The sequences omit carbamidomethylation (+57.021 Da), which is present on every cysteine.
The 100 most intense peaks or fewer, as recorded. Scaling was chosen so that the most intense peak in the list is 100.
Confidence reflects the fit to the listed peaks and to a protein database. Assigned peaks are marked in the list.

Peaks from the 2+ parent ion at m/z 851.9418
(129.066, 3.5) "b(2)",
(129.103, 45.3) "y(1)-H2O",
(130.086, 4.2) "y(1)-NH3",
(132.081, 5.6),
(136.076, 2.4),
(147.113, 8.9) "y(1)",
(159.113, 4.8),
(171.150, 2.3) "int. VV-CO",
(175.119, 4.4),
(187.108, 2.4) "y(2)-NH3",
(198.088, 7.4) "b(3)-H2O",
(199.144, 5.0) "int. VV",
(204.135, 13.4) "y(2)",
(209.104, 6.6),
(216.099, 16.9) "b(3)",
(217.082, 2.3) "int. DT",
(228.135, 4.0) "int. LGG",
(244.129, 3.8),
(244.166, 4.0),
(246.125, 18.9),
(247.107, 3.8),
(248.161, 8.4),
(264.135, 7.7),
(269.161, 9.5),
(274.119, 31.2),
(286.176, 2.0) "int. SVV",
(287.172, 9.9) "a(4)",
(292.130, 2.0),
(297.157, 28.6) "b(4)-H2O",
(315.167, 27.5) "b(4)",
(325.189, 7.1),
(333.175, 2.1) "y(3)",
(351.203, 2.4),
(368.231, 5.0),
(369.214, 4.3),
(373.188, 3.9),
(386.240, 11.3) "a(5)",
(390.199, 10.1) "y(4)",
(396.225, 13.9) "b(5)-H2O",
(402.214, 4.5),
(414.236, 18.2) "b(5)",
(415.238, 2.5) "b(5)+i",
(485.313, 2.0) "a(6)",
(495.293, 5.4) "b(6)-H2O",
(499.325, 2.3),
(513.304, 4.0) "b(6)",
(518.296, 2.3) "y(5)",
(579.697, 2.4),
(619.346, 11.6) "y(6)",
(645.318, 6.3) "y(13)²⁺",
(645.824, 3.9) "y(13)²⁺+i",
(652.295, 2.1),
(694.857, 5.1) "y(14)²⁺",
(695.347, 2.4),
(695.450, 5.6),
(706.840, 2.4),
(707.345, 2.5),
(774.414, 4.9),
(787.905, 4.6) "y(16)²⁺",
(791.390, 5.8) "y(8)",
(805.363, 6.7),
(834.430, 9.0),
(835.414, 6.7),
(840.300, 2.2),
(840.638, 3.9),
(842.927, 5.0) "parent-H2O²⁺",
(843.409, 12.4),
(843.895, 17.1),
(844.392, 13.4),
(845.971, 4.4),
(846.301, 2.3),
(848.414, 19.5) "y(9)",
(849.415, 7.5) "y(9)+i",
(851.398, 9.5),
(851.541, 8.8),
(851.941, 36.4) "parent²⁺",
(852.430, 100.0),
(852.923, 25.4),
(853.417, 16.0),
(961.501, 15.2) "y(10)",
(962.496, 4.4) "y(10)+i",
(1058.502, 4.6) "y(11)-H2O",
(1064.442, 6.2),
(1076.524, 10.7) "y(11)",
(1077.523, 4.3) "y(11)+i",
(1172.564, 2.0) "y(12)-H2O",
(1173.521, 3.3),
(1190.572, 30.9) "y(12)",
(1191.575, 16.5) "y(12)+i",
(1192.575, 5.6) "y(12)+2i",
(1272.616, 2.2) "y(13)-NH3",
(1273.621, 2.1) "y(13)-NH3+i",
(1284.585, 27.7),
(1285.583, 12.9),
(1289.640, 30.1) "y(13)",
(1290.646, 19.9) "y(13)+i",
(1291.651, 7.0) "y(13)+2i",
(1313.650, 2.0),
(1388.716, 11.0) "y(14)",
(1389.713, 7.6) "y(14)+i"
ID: GASVVVNDLGGDTKGEGK
Confidence: high, 99%
Modified residues: none; Error: +9.2 ppm; Intensity explained: 54%; Source protein: Peroxisomal multifunctional enzyme type 2 (NEMVEDRAFT_v1g217427, A7STV7); Residues: 34-51; Taxon: Nematostella vectensis; Precursor neutral mass: 1701.869 Da; Residues the ladder does not order: G1-A2, G11-D12

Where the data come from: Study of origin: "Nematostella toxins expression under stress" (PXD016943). The sample material stems from Nematostella vectensis. Recorded for this sample: material: whole polyps (3 females pooled); strain: North Carolina population; treatment: control (20 °C, normal conditions). The digesting enzyme was trypsin. MS2 spectra: HCD, acquired on Q Exactive.